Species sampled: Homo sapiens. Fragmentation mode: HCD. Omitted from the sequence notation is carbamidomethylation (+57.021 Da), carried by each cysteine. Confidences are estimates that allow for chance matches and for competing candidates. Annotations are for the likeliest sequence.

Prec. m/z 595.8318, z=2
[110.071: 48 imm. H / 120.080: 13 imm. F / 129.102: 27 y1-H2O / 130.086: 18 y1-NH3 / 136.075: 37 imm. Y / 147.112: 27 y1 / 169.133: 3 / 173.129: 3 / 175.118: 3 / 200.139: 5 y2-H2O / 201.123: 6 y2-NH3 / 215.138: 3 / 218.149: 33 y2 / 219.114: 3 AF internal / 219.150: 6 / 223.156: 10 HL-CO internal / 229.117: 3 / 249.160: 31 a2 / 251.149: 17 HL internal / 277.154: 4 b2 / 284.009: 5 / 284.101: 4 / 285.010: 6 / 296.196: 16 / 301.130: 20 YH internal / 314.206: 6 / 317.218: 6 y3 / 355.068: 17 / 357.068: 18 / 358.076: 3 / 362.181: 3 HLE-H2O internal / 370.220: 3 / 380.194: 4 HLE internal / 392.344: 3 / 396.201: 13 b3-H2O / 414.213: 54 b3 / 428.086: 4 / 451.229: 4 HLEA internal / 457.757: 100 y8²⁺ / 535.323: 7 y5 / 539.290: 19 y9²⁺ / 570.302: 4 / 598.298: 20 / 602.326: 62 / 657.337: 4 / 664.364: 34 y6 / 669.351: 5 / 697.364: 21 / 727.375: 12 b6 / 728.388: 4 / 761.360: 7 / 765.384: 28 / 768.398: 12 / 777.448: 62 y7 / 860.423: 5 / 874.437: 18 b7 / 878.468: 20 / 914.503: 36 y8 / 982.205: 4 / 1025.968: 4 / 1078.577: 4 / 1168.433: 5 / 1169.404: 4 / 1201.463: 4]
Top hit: IYHLEAFVAK
Confidence in the match: very high
Competing matches: none
Chemical formula: C58H87N13O14
Theoretical neutral mass: 1189.6495 Da
Share of listed intensity explained: 68%
Bonds covered: 9 of 9
From protein: Replication factor C subunit 3 (RFC3, P40938)
Residues: 329-338
Organism: Homo sapiens
Observed mass: 1189.649 Da
Residues whose order the peaks leave open: none